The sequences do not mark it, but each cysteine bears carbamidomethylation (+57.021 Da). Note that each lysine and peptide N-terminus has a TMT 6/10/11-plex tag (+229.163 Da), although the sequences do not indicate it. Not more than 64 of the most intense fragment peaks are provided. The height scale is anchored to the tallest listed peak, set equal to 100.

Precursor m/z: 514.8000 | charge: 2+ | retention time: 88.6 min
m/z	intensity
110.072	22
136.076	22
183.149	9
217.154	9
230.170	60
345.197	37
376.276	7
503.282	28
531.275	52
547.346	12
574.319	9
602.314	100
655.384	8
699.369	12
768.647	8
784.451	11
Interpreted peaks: {"y2 +VV": 217.154, "b1 +D": 345.197, "b2 +W": 531.275, "b3 +A": 602.314, "b4 +P": 699.369, "a2": 503.282, "a3": 574.319, "intact tag": 230.170}
Shortlist:
1. DWAPLVV (high)
Modifications: only the fixed ones
Chemical formula: C47[13C]4H78N9[15N]O12
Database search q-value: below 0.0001
Species: Danio rerio
Neutral mass: 1027.585 Da

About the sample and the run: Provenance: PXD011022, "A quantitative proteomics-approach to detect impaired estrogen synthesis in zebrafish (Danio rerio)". The origin of the sample is Danio rerio. The sample: material: testis; time: 21 days exposure. Cleavage enzyme: trypsin. Mass spectrometer: Q Exactive.